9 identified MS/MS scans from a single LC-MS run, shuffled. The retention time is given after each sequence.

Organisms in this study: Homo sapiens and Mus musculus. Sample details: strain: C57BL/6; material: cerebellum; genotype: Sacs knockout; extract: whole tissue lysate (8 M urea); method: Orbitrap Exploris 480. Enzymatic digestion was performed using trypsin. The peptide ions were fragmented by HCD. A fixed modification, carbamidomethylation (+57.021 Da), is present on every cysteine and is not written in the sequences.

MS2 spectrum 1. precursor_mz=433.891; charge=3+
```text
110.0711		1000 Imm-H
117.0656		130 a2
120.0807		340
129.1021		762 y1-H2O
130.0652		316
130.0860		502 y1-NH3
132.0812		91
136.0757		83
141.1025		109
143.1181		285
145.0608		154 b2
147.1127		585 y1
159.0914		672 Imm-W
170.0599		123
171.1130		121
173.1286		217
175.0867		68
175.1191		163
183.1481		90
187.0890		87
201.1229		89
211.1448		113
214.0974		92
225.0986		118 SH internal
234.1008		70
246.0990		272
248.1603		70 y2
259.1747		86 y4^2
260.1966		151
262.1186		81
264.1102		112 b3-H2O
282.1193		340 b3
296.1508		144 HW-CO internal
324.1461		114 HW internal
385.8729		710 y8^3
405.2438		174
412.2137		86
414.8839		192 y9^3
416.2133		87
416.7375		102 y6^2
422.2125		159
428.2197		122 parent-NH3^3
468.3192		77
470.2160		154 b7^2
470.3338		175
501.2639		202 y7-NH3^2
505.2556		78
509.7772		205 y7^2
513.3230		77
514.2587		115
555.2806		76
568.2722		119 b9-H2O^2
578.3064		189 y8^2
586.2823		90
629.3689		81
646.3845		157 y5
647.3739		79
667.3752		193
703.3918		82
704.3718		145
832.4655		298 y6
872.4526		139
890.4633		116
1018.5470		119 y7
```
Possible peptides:
1) GSHWWERLTK (0.99)
Recorded at 38.0 min

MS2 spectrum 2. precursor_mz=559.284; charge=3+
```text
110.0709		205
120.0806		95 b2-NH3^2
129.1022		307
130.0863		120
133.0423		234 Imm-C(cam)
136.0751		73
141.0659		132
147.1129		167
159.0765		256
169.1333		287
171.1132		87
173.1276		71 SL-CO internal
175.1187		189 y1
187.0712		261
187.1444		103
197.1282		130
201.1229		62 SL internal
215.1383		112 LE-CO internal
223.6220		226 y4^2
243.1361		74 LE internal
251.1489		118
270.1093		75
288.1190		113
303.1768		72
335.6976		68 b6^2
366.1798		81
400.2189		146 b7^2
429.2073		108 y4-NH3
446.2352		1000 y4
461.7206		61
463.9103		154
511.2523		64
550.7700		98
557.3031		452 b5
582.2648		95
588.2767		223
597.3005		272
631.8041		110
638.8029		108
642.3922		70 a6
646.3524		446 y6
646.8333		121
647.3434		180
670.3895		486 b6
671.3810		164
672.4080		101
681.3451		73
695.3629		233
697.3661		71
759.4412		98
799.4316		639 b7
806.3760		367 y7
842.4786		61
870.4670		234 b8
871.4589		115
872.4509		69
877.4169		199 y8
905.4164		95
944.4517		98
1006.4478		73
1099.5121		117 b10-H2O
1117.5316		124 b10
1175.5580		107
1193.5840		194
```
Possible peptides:
1) RVETALEACSLPSSR (0.99)
Recorded at 32.0 min

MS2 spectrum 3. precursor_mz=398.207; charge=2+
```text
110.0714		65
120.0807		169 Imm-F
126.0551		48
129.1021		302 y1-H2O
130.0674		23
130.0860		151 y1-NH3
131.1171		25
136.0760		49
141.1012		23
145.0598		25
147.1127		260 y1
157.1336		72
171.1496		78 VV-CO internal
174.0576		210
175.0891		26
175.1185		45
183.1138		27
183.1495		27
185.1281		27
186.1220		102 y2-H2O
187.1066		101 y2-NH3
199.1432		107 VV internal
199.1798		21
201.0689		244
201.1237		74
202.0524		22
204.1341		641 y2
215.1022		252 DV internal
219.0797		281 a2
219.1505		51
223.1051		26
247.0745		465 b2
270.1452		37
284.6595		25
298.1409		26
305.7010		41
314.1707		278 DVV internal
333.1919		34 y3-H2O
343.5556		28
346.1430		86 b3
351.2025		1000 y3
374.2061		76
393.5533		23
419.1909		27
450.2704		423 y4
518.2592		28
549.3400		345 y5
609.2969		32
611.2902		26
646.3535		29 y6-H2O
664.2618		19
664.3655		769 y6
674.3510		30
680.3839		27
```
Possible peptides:
1) MDVVFGK (0.99)
Recorded at 35.9 min

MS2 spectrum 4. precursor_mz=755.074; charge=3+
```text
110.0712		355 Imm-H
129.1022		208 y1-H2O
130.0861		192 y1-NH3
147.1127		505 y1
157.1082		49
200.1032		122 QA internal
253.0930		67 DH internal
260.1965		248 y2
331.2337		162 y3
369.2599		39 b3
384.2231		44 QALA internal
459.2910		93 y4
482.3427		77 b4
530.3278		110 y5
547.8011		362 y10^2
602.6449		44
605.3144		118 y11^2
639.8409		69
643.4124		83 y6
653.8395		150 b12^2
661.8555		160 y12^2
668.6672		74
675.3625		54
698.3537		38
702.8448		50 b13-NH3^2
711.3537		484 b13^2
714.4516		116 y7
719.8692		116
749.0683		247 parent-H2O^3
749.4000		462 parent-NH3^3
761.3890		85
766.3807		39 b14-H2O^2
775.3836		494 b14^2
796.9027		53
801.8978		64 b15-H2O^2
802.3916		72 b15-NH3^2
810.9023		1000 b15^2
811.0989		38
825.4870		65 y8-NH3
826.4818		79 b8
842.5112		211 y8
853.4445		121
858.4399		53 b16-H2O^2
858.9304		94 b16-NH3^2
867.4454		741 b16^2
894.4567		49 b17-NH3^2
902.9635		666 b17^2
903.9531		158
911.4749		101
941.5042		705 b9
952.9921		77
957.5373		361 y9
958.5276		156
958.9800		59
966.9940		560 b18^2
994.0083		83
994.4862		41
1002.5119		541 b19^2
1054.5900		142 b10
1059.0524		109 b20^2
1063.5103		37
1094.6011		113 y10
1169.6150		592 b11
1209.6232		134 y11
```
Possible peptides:
1) RIVITGDADIDHDQALAQAIK (0.99)
Recorded at 47.0 min

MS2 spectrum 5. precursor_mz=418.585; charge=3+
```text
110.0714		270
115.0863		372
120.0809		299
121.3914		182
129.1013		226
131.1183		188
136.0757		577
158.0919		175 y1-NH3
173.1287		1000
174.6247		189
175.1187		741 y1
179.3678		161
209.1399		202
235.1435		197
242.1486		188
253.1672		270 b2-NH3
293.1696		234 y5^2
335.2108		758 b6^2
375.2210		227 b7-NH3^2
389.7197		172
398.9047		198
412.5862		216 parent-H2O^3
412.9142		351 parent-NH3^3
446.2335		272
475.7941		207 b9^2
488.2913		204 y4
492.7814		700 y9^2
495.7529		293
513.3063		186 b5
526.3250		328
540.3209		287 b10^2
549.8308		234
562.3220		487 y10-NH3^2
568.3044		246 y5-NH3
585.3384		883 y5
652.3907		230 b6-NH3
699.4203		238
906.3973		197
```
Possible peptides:
1) IRSVGRPALER (0.99)
Recorded at 18.2 min

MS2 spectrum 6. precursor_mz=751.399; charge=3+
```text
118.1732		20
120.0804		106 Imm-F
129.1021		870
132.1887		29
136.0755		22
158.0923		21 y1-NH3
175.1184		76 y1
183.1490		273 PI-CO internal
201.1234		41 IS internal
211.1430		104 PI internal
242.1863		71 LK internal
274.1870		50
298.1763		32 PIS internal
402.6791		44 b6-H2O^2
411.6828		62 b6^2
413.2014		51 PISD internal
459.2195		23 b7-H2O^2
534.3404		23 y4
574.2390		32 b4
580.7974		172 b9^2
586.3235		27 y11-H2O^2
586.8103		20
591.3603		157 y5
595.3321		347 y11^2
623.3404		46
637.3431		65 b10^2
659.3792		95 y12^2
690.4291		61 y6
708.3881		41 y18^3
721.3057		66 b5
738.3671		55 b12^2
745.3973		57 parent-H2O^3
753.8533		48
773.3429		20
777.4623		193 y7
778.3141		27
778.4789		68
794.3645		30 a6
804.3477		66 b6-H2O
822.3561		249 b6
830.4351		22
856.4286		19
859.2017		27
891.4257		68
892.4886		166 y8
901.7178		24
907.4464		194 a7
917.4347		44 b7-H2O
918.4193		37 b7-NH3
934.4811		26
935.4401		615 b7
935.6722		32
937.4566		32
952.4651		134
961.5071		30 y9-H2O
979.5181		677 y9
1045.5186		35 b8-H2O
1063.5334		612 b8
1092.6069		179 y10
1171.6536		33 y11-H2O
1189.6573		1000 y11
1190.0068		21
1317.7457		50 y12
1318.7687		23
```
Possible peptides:
1) ERCQFTLKPISDSVGVFLR (0.99)
Recorded at 67.1 min

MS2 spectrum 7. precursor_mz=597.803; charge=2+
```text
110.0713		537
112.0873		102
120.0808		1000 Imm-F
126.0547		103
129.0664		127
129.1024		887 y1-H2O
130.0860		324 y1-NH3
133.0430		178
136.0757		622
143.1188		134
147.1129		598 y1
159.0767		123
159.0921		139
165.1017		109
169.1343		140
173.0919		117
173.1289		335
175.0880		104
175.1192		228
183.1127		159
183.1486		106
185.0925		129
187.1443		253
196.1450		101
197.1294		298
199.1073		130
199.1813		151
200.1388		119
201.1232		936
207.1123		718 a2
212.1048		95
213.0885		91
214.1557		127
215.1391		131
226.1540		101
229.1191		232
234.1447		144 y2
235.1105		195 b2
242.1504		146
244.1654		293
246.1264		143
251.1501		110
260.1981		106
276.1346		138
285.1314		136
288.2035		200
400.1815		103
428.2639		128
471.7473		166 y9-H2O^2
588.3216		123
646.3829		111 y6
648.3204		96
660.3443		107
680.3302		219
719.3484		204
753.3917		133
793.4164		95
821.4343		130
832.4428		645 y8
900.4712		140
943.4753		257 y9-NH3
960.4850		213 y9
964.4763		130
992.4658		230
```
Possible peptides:
1) SFQGEIDALSK (0.99)
Recorded at 49.0 min

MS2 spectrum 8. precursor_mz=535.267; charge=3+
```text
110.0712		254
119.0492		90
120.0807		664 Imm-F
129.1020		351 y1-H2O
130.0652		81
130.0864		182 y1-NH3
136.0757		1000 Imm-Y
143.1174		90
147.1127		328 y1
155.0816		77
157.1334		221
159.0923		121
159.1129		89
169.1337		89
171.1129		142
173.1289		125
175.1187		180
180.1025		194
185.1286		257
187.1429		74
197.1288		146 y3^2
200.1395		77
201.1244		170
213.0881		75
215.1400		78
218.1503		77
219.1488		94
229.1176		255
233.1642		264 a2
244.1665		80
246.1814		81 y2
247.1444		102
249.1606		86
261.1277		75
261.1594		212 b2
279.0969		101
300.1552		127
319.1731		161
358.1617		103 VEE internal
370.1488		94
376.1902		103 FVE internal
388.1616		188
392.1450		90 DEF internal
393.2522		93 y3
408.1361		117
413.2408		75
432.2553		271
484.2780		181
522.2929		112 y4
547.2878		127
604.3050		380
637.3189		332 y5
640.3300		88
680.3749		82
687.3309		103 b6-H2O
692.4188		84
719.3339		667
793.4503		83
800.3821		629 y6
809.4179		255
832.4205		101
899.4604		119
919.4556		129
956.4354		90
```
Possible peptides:
1) IFVEESVYDEFVK (0.99)
Likely also present: LAVEALSSLDGDLSGR, charge 3, m/z 534.95; its peaks: y1 175.1187, b2 185.1286, y3 319.1731, b4 413.2408, y4 432.2553, b5 484.2780, y5 547.2878, y6 604.3050, y7 719.3339, y8 832.4205
Recorded at 68.6 min

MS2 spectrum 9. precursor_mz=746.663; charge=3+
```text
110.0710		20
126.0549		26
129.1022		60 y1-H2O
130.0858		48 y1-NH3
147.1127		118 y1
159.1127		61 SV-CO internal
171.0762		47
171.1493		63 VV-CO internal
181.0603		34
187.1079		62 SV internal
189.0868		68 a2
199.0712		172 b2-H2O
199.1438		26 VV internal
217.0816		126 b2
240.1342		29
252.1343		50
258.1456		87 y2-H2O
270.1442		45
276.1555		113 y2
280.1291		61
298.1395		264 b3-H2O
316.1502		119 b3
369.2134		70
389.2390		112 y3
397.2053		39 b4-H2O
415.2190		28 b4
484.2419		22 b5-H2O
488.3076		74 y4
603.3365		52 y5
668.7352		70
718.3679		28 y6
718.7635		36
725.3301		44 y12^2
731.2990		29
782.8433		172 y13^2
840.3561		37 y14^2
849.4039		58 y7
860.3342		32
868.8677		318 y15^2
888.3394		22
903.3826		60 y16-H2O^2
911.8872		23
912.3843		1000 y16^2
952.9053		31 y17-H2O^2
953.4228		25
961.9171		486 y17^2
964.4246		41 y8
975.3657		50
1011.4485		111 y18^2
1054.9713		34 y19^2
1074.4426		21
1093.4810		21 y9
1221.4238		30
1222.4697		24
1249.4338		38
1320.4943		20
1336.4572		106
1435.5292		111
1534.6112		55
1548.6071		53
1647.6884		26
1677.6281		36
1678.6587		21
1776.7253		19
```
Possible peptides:
1) ESVVSGDDRAEEDMDDVLEK (0.99)
Recorded at 47.0 min